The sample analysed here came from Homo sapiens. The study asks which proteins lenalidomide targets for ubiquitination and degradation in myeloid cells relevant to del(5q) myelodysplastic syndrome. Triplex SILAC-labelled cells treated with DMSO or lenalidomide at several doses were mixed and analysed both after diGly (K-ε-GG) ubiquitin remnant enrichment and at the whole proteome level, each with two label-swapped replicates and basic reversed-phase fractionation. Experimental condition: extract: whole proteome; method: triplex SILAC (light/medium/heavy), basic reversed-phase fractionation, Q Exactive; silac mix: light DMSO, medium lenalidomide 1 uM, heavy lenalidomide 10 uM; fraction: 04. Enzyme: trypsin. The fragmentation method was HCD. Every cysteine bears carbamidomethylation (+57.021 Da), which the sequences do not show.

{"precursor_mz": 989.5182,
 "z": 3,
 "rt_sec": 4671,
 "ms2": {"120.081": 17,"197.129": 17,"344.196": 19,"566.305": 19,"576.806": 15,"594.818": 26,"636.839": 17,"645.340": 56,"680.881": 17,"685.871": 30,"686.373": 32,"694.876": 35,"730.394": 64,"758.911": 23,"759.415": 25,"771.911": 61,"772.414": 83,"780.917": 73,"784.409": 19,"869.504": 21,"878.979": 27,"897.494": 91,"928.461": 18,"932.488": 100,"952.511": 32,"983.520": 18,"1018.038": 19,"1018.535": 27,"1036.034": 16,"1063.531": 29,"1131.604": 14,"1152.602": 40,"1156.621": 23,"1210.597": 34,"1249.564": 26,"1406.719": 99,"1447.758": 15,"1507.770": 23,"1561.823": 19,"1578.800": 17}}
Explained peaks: 932.488 is y9, 1406.719 is y13, 897.494 is b8, 772.414 is b15-H2O(2+) isotope, 780.917 is b15(2+), 730.394 is b14(2+), 771.911 is b15-H2O(2+), 645.340 is b12(2+), 694.876 is b13(2+), 1210.597 is y11, 686.373 is b13-H2O(2+) isotope, 952.511 is b18(2+), 685.871 is b13-H2O(2+), 1063.531 is y10, 878.979 is b17(2+), 1018.535 is b19(2+) isotope, 594.818 is b11(2+), 1507.770 is y14, 869.504 is a8, 784.409 is b7, 1018.038 is b19(2+), 344.196 is int. PVF, 566.305 is b10(2+), 983.520 is p-H2O(3+), 120.081 is immonium F, 1578.800 is y15, 197.129 is int. PV, 1131.604 is b10
Call: ARAGELWLPHGTVATPVFMPVGTQATMK
ID confidence: 0.90
PTMs: none
Calculated monoisotopic mass: 2965.5306 Da
Explained intensity: 81%
Source protein: Queuine tRNA-ribosyltransferase catalytic subunit 1 (QTRT1, Q9BXR0)
Protein positions: 28-55
Species: Homo sapiens
Measured neutral mass: 2965.533 Da
Residues the ladder does not order: A1-W7, P9-H10, P16-V17, P20-K28